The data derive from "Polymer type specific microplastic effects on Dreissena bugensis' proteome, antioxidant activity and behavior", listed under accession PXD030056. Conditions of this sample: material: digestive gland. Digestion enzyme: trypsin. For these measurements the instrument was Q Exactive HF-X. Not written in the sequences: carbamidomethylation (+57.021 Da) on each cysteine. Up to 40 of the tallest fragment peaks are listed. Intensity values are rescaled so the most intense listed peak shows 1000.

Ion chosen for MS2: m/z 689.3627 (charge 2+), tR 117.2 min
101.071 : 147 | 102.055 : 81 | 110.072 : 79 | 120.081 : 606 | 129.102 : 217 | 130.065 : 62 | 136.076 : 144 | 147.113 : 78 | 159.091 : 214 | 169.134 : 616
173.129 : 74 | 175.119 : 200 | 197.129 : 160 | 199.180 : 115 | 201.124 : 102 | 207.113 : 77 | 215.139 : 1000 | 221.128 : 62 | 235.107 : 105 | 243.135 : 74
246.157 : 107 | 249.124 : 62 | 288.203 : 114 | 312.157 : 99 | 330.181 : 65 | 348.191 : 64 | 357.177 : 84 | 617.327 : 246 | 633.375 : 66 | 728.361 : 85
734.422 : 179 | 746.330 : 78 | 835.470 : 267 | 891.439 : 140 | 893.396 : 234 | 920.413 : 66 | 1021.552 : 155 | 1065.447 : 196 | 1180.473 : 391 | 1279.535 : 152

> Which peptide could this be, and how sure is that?
- LDQWTTTMLLR (0.99)

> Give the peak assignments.
imm. Q at 101.071; imm. W at 159.091; y1 at 175.119; a2 at 201.124; y2 at 288.203; b3 at 357.177; y5 at 633.375; y6 at 734.422; y7 at 835.470; y8 at 1021.552

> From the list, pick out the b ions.
b3.

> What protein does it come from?
Alpha-soluble NSF attachment protein (DPMN_101682, A0A9D4R8J9, Dreissena polymorpha), residues 270 to 280.